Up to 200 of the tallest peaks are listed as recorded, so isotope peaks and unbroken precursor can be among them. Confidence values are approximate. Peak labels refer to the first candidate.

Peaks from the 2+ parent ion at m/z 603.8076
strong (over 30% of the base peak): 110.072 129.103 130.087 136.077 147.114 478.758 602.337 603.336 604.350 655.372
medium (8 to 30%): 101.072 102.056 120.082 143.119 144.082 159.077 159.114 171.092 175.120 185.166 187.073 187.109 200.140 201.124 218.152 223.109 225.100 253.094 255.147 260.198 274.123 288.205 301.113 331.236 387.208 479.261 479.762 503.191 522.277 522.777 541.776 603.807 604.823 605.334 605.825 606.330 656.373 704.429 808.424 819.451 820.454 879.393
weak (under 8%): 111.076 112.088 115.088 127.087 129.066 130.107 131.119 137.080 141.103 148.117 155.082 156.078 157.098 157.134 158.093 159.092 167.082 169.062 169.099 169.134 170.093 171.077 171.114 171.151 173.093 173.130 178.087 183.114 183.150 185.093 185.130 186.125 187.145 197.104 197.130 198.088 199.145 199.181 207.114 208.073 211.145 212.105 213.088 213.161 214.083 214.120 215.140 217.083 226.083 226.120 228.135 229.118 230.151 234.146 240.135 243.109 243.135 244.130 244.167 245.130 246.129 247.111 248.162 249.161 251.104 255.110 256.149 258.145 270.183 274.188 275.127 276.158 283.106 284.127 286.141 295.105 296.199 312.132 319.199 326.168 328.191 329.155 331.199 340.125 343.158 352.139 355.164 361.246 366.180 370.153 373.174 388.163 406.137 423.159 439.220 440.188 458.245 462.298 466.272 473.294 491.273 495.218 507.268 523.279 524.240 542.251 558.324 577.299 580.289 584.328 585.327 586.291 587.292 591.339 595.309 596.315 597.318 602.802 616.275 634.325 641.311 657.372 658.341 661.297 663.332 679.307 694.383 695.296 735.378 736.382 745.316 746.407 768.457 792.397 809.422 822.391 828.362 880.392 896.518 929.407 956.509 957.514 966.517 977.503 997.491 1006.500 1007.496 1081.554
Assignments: 147.114 y1+ +K, 260.198 y2+ +L, 361.246 y3+ +T, 462.298 y4+ +T, 591.339 y5+ +E, 704.429 y6+ +I, 819.451 y7+ +D, 956.509 y8+ +H, 478.758 y8++, 522.277 y9++ +S, 251.104 b2+ +YS, 388.163 b3+ +H, 503.191 b4+ +D, 616.275 b5+ +I, 745.316 b6+ +E, 129.103 y1-H2O+, 130.087 y1-NH3+, 370.153 b3-H2O+, 828.362 b7-H2O+, 929.407 b8-H2O+, 223.109 a2+, 603.807 prec++, 340.125 internal SHD, 366.180 internal HDI, 102.056 Imm-E, 110.072 Imm-H, 136.077 Imm-Y, 111.076 Imm-H M+1, 130.107 y1-H2O+ M+1, 137.080 Imm-Y M+1, 148.117 y1+ M+1, 479.261 y8++ M+1, 479.762 y8++ M+2, 522.777 y9++ M+1, 523.279 y9++ M+2, 820.454 y7+ M+1, 957.514 y8+ M+1
Putative IDs:
1. YSHDIETTLK 0.99
Monoisotopic mass: 1205.5928 Da
Bond coverage: 9 of 9
Protein match: Reticulon-like protein (CAALFM_C404800WA, A0A1D8PM53)
Protein positions: 156-165
Taxon: Candida albicans
Cleavage: one end was not made by the enzyme
Residues whose order the peaks leave open: none

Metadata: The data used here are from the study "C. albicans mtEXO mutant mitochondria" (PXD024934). The material is from Candida albicans. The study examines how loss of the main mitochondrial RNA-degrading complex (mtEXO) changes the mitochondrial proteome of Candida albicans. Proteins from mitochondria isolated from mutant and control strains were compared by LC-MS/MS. The sample: material: isolated mitochondria; extract: FASP trypsin digest. The digesting enzyme was trypsin. Fragment spectra were generated by HCD and measured on LTQ Orbitrap Elite.